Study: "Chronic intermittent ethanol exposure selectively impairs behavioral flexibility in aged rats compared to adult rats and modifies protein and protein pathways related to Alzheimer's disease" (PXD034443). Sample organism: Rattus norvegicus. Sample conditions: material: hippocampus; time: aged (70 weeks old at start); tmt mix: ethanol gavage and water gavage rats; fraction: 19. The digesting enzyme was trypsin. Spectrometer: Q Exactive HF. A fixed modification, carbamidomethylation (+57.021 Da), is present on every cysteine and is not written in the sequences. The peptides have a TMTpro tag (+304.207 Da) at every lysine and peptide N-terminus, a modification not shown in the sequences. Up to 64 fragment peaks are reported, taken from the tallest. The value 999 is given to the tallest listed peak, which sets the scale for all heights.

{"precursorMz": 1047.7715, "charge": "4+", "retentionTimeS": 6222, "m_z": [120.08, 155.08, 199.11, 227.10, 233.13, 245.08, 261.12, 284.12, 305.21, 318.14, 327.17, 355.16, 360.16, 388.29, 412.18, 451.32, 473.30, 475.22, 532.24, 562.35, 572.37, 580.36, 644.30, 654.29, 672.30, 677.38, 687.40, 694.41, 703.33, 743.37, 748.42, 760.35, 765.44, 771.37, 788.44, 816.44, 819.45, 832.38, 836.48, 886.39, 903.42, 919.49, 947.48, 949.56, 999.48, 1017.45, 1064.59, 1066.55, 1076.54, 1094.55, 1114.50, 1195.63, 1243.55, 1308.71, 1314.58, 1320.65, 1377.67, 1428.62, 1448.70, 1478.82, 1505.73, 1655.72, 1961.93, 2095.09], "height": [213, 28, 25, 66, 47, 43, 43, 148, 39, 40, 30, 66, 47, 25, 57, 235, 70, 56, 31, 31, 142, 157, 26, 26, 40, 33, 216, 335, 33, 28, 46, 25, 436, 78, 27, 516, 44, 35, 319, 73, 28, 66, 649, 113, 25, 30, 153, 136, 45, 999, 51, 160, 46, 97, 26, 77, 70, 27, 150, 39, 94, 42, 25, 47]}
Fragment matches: 120.08 imm F | 155.08 int. GP | 199.11 int. PE-CO | 227.10 int. PE | 233.13 int. PY-CO | 245.08 int. DE | 261.12 int. PY | 284.12 int. PEG | 305.21 intact tag | 318.14 int. GPY | 355.16 int. PEGA | 360.16 int. LMD | 412.18 int. PEGAG | 451.32 y1 | 473.30 b2 | 475.22 int. PYVD | 562.35 y2-H2O | 572.37 b3 | 580.36 y2 | 677.38 y3-NH3 | 687.40 b4 | 694.41 y3 | 703.33 int. PYVDLD | 748.42 y4-NH3 | 765.44 y4 | 788.44 a5 | 816.44 b5 | 819.45 y5-NH3 | 836.48 y5 | 919.49 a6 | 947.48 b6 | 949.56 y6 | 1064.59 y7 | 1066.55 a7 | 1076.54 b7-H2O | 1094.55 b7 | 1195.63 y8 | 1308.71 y9 | 1320.65 b9 | 1377.67 b10 | 1448.70 b11 | 1478.82 y11 | 1505.73 b12 | 1961.93 b16-H2O
First choice: PAVDEMFPEGAGPYVDLDEAGGSTGLLMDLAANEK (confidence 0.99)
Mods: only the fixed ones; Molecular formula: C171[13C]14H289N39[15N]4O62S2; Calculated mass: 4187.0576 Da; Matched intensity: 90%; Backbone bonds with an ion: 20 of 34; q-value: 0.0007; Precursor neutral mass: 4187.057 Da